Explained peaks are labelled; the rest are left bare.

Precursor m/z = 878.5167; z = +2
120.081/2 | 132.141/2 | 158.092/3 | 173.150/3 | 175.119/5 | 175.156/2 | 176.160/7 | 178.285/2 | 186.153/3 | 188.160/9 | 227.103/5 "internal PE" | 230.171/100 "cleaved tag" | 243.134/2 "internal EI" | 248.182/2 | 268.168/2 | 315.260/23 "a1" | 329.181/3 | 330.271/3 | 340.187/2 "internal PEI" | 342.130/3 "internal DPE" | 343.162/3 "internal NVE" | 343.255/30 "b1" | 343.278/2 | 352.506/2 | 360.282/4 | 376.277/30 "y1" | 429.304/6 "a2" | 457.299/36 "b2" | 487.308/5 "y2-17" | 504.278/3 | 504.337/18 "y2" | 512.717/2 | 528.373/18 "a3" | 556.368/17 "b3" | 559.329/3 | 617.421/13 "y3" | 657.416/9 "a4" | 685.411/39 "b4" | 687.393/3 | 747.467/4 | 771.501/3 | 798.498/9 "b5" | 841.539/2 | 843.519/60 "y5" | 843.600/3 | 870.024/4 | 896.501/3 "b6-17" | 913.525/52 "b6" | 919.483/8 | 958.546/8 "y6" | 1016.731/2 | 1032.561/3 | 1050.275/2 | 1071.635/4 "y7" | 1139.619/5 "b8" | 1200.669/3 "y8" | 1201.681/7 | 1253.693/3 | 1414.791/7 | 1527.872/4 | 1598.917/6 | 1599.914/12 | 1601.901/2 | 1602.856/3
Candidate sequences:
- [TMT6plex]-LNVEIDPEIQK[TMT6plex] (prob. 0.75)
- [TMT6plex]-LNVELDPEIQK[TMT6plex] (prob. 0.25)
The sequence fits with Ile and with Leu.

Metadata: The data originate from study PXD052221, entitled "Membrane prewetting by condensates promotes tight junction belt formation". The biological source of the sample is Canis lupus familiaris. Sample conditions: strain: MDCK-II. The protein sample was treated with trypsin for digestion. What were the spectra measured on? Orbitrap Fusion Lumos.